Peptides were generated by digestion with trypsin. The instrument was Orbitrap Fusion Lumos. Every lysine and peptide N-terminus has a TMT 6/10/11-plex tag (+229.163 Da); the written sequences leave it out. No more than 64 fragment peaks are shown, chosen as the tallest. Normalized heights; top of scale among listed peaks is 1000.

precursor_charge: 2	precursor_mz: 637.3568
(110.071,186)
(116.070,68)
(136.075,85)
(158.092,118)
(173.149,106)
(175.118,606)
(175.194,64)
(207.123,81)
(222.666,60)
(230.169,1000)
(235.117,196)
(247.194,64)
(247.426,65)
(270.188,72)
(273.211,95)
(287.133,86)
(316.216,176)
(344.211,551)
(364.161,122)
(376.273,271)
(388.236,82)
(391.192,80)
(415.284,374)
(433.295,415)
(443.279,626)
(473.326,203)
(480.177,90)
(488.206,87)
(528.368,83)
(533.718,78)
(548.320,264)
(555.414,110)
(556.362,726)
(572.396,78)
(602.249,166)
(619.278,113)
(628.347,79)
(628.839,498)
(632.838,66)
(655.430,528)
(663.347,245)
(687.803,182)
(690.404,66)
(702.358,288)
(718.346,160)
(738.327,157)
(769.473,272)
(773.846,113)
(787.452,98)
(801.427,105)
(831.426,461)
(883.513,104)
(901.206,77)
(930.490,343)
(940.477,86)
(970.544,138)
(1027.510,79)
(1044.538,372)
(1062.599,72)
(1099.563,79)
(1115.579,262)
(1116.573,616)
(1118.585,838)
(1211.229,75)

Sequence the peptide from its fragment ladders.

The precursor's neutral mass is 1272.699 Da, given m/z 637.3568 and charge 2+.

The y series goes from the C-terminus, and its starting value is water plus a proton (19.018):
y1 175.118: +156.100 = R
y3 391.192: +216.074 = a gap that may be C + L/I, or D + T, or E + S (this step gives no order)
y5 619.278: +228.086 = a gap that may be M + P, or N + N (this step gives no order)
y6 718.346: +99.068 = V
y7 831.426: +113.080 = L/I
y8 930.490: +99.064 = V
Difference between MH+ and the last y ion: 343.22 = N with the terminal +229.16

For the b series, read from the N-terminus and start from a proton (1.007):
b1 344.211: +343.204 = N with the terminal +229.16
b2 443.279: +99.068 = V
b3 556.362: +113.083 = L/I
b4 655.430: +99.068 = V
b5 769.473: +114.043 = N
b6 883.513: +114.040 = N
b7 970.544: +87.031 = S
Remaining mass between the last b ion and MH+ - H2O: 285.15 = a gap that may be E + R, or V + W (this step gives no order)

Between the cleavages of b 970.544 and y 175.118, by the precursor mass: 129.05 = E

Result: NVLVNNSER, 1272.699 Da (calculated). The ladders do not distinguish L from I.

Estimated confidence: secure
Matched peaks:
y1: 175.118
y3: 391.192
y5: 619.278
y6: 718.346
y7: 831.426
y8: 930.490
b1: 344.211
b2: 443.279
b3: 556.362
b4: 655.430
b5: 769.473
b6: 883.513
b7: 970.544
y1-NH3: 158.092
y2-NH3: 287.133
y4-NH3: 488.206
y5-NH3: 602.249
a1: 316.216
a2: 415.284
a3: 528.368
precursor-H2O 2+: 628.347
precursor-NH3 2+: 628.839
tag ion: 230.169